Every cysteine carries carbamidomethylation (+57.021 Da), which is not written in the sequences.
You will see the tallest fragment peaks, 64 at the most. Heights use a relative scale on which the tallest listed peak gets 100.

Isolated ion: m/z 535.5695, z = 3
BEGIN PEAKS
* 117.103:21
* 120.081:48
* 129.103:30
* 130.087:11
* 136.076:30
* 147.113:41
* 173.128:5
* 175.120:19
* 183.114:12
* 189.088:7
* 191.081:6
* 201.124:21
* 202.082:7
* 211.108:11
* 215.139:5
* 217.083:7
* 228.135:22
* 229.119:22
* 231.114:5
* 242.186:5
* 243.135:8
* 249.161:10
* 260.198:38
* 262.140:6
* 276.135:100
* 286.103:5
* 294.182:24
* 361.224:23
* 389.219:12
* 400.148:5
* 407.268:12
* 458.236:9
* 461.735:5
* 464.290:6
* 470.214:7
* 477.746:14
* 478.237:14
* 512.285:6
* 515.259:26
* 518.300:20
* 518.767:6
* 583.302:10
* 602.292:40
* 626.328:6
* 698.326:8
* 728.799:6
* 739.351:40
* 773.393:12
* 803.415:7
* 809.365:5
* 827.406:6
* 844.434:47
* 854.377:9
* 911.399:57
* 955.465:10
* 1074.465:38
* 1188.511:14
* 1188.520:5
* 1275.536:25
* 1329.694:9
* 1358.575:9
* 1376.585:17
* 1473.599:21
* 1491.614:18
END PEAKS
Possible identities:
#1 IDTSNYGDHSGPGER [0.99]
Modifications: none
Theoretical neutral mass: 1603.6863 Da
Intensity explained: 39%
Bond coverage: 12 of 14
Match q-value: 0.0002
Protein: Succinyl-diaminopimelate desuccinylase (dapE4, A0ABY3ZEZ4)
Protein positions: 26-40
Species: Streptomyces rimosus
Precursor neutral mass: 1603.687 Da
Residues the ladder does not order: P12-E14
Fragment annotation:
  175.120 y1
  458.236 y4
  515.259 y5
  602.292 y6
  739.351 y7
  854.377 y8
  911.399 y9
  1074.465 y10
  1188.511 y11
  1275.536 y12
  1376.585 y13
  1491.614 y14
  229.119 b2
  1358.575 y13-H2O
  1473.599 y14-H2O
  211.108 b2-H2O
  201.124 a2
  136.076 Y immonium

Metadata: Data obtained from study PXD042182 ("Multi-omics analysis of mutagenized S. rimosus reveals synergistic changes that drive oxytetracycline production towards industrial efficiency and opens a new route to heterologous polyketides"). Species sampled: Streptomyces rimosus subsp. rimosus. Recorded for this sample: material: cells. The proteins underwent trypsin digestion. MS instrument: Q Exactive HF. The software merged each recognised isotope cluster into one peak at charge 1.